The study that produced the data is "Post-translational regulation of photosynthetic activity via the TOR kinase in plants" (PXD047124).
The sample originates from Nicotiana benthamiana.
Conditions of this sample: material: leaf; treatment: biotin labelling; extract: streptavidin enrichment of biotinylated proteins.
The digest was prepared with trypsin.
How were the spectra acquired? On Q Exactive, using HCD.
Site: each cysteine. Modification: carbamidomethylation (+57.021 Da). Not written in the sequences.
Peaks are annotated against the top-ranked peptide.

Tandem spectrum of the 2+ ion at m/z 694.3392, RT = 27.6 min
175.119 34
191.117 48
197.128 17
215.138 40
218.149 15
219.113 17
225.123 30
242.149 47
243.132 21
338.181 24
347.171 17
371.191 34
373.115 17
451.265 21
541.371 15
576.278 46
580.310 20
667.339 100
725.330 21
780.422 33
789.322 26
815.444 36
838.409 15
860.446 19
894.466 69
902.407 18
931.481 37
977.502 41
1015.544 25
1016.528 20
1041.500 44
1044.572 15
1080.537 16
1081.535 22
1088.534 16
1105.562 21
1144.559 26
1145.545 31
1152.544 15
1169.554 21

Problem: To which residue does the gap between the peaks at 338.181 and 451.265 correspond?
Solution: The spacing of 113.084 matches leucine or isoleucine (L/I), whose residue mass is 113.084.

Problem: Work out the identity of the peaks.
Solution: y1 +R = 175.119, y2 +Y = 338.181, y3 +I = 451.265, y4 +E = 580.310, y5 +S = 667.339, y6 +L = 780.422, y7 +N = 894.466, y8 +M(ox) = 1041.500, y9 +Q = 1169.554, b2 +AF = 219.113, b3 +Q = 347.171, y8-64 = 977.502, y9-64 = 1105.562, y9-18^2 = 576.278, a2 = 191.117, internal EI-28 = 215.138, internal EI-18 = 225.123, internal EI = 243.132

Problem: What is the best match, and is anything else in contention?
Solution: AFQM(ox)NLSEIYR - almost certain

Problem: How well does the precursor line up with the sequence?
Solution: Error in ppm: +2.6 (calculated m/z 694.3374).

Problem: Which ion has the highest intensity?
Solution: m/z 667.339 is y5: the last 5 residues (SEIYR), charge 1+.